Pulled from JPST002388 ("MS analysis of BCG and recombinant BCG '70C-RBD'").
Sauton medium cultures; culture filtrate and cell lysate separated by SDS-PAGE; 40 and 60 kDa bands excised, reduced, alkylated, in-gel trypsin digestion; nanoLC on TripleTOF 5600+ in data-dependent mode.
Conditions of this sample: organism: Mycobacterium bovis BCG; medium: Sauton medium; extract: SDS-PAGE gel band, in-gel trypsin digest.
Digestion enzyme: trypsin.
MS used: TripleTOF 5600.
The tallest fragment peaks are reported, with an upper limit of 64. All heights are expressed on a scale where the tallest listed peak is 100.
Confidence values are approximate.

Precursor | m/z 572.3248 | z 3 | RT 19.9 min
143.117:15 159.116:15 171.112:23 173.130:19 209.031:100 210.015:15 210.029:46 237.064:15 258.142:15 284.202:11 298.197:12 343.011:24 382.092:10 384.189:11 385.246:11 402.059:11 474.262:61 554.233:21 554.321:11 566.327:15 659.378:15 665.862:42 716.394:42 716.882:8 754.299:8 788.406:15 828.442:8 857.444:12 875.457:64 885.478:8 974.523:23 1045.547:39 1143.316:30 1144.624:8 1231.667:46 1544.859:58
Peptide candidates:
  GILTVSVAVSEGKPTEK (prob. 99%)
Calculated mass: 1713.9513 Da | Mass error: +0.8 ppm | Explained intensity: 58% | Bond coverage: 11 of 16 | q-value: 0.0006 | Stretches of unproven order: G1-I2, G12-K13, P14-K17
Fragment assignments: 143.117 (a2) | 171.112 (b2) | 258.142 (y2-H2O) | 284.202 (b3) | 385.246 (b4) | 474.262 (y4) | 566.327 (parent-H2O^3+) | 659.378 (y6) | 665.862 (y13^2+) | 716.394 (y14^2+) | 788.406 (y7) | 857.444 (y8-H2O) | 875.457 (y8) | 974.523 (y9) | 1045.547 (y10) | 1144.624 (y11) | 1231.667 (y12) | 1544.859 (y15)